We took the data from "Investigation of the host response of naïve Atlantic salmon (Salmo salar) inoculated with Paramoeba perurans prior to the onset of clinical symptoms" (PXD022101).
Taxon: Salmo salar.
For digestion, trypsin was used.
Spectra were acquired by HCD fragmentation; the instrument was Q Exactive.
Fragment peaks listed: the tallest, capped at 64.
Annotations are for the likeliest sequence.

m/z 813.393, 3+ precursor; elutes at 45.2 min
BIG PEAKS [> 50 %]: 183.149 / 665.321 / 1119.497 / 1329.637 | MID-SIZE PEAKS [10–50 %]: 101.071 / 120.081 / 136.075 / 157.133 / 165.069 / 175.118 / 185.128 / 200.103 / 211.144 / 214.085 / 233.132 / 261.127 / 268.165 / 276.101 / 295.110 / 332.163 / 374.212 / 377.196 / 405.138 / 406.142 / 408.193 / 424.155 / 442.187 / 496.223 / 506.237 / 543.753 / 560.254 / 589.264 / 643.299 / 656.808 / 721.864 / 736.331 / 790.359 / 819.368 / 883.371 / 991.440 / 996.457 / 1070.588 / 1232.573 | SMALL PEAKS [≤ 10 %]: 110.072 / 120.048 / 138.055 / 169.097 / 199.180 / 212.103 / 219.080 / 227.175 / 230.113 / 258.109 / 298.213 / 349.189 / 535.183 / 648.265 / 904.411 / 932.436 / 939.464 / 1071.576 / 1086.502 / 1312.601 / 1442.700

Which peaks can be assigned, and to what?
y1 (175.118), y3 (377.196), y4 (506.237), y5 (643.299), y6 (790.359), y7 (904.411), y8 (991.440), y8^2 (496.223), y10 (1119.497), y10^2 (560.254), y11 (1232.573), y12 (1329.637), y12^2 (665.321), y13 (1442.700), y13^2 (721.864), b2 (185.128), b3 (332.163), b5 (589.264), b6 (736.331), b7 (883.371), b8 (996.457), y12-NH3 (1312.601), y12-NH3^2 (656.808), b3-CH4SO (268.165), b7-CH4SO (819.368), a2 (157.133), internal LP-CO (183.149), internal IL-CO (199.180), internal LP (211.144), internal AM[+15.9949] (219.080), internal IL (227.175), internal QE-CO (230.113), internal M[+15.9949]I-CO (233.132), internal QE (258.109), internal M[+15.9949]I (261.127), internal M[+15.9949]Q (276.101), internal FM[+15.9949] (295.110), internal M[+15.9949]IL (374.212), internal EFM[+15.9949]-H2O (406.142), internal FM[+15.9949]I (408.193), internal EFM[+15.9949] (424.155), immonium Q (101.071), immonium H (110.072), immonium F (120.081)

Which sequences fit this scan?
LAM[+15.9949]QEFM[+15.9949]ILPIGASNFHEAMR
Confidence: 99%

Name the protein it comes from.
Beta-enolase (ENO3, B5DGQ7), residues 163 to 183 (shared; other genes: 2).